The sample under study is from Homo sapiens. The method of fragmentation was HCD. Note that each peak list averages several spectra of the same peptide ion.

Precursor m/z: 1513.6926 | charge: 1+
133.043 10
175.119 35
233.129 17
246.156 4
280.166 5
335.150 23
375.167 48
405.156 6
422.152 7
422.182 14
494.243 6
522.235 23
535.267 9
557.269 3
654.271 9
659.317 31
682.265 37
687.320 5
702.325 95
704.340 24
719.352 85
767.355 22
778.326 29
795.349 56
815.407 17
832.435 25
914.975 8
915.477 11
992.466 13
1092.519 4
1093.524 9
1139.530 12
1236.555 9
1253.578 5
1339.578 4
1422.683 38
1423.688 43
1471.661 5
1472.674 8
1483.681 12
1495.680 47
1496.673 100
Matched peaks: y1 at 175.119; y2 at 335.150; y3 at 422.182; y4 at 535.267; y6 at 719.352; y7 at 832.435; y8 at 992.466; y9 at 1139.530; y10 at 1253.578; b3 at 375.167; b4 at 522.235; b5 at 682.265; b6 at 795.349; b9 at 1092.519; b11 at 1339.578; y6-17 at 702.325; y7-17 at 815.407; y10-17 at 1236.555; b6-17 at 778.326; a2 at 233.129; a4 at 494.243; a5 at 654.271; a6 at 767.355; precursor-18 at 1495.680; precursor-17 at 1496.673; internal NFC(+57.02) at 422.152; Imm-C(cam) at 133.043
ID: PYNFC(+57.02)LPSLSC(+57.02)R
Reliability: very strong, 99%
Mods: carbamidomethylation on C5 and carbamidomethylation on C11 | Calculated monoisotopic mass: 1512.6854 Da | Share of listed intensity explained: 78% | Residues the ladder does not order: P1-Y2, P7-S8